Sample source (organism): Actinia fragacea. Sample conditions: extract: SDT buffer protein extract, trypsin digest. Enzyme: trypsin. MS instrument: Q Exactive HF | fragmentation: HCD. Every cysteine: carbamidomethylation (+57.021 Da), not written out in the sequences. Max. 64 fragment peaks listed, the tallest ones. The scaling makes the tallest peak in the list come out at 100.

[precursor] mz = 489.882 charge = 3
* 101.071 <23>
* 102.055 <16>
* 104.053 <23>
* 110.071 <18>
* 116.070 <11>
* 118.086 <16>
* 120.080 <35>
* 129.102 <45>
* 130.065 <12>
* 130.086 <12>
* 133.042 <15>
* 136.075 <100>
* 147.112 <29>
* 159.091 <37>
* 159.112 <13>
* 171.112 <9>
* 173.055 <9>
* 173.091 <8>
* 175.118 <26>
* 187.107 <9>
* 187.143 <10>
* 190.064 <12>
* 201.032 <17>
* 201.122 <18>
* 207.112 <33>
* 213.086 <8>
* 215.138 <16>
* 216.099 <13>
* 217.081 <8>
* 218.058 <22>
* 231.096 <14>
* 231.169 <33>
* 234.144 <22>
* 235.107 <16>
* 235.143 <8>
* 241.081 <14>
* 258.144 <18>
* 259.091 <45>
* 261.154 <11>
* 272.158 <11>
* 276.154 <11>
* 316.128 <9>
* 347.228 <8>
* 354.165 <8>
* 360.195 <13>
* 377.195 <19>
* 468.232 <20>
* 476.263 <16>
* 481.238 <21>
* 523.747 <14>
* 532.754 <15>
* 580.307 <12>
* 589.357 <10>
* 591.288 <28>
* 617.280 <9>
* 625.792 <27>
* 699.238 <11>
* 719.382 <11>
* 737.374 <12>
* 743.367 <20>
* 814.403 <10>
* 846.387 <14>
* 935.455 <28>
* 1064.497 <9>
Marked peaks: 175.118 = y1+ +R; 377.195 = y3+ +AM; 476.263 = y4+ +V; 591.288 = y5+ +D; 719.382 = y6+ +K; 360.195 = y6++; 935.455 = y8+ +SE; 468.232 = y8++; 1064.497 = y9+ +E; 532.754 = y9++; 625.792 = y10++ +W; 218.058 = b2+ +GC; 523.747 = y9-H2O++; 617.280 = y10-NH3++; 190.064 = a2+; 102.055 = immonium E; 104.053 = immonium M; 133.042 = immonium C(cam); 159.091 = immonium W
Call: GCWESEKDVAMR - 99%
Chemical formula: C60H94N18O21S2; Intensity explained: 31%; Backbone bonds with an ion: 8 of 11; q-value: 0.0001; Source protein: beta-N-acetylhexosaminidase (LOC116300351, A0A6P8IF06); Location: 754-765; Measured neutral mass: 1466.624 Da; Cleavage: one end was not made by the enzyme; Order not fixed by the main ion series: G1-C2, S5-E6, A10-M11